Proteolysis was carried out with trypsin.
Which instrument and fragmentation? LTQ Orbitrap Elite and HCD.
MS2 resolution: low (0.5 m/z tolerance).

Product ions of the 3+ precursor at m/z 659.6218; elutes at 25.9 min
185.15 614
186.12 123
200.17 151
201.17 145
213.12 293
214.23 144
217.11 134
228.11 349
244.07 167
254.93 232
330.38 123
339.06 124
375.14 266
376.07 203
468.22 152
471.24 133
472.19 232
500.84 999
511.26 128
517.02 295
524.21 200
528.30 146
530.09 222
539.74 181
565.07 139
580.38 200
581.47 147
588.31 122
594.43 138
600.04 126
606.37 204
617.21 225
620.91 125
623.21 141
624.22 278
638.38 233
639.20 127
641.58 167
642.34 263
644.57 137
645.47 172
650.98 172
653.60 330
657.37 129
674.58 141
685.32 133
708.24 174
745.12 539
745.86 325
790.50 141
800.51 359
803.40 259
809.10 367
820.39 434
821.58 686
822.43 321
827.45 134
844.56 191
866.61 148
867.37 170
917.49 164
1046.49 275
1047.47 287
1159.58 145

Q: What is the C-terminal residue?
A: Lysine, symbol K.

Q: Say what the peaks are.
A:
530.09	y4
617.21	y5 +S
803.40	y7 +SV
1046.49	y9 +NE
524.21	y9 2+
1159.58	y10 +I
580.38	y10 2+
745.12	y13 2+ +AEE
809.10	y14 2+ +Q
539.74	y14 3+
866.61	y15 2+ +D
244.07	y2-H2O
375.14	y3-H2O
228.11	b3-H2O
471.24	b5-H2O
472.19	b5-NH3
653.60	p-H2O 3+

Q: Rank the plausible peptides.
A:
  GSTDQAEEINESVSHMDK	high, 99%

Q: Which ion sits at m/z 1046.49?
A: The peak at m/z 1046.49 is y9: the last 9 residues (NESVSHMDK), charge 1+.

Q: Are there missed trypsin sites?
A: Count: 0.